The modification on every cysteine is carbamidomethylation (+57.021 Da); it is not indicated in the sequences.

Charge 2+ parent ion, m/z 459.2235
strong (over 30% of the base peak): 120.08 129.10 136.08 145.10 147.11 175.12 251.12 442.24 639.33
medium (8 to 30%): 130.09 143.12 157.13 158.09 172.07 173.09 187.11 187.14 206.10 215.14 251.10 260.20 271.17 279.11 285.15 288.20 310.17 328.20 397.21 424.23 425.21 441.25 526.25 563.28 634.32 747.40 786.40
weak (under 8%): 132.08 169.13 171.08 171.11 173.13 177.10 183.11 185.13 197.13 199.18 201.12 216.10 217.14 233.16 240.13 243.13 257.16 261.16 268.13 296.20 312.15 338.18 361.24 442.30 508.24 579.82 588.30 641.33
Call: MFLESYK
ID confidence: near certain, 99%
Mods: none
Formula: C43H64N8O12S
Theoretical neutral mass: 916.4364 Da
Cleavages seen: 6 of 6
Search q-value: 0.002
Protein match: Ryanodine receptor 1 (Ryr1, E9PZQ0)
Observed mass: 916.432 Da
Specificity: one end was not made by the enzyme
Residues whose order the peaks leave open: none
Assignments: 120.08: immonium F, 129.10: y1-H2O+, 130.09: y1-NH3+, 136.08: immonium Y, 147.11: y1+, 251.12: a2+, 279.11: b2+, 310.17: y2+, 397.21: y3+, 508.24: y4-H2O+, 526.25: y4+, 639.33: y5+, 786.40: y6+

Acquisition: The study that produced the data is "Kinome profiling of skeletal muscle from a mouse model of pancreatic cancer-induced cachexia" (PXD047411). The sample under study is from Mus musculus. Proteolysis: trypsin. The spectra come from Q Exactive HF, and fragmentation was by HCD.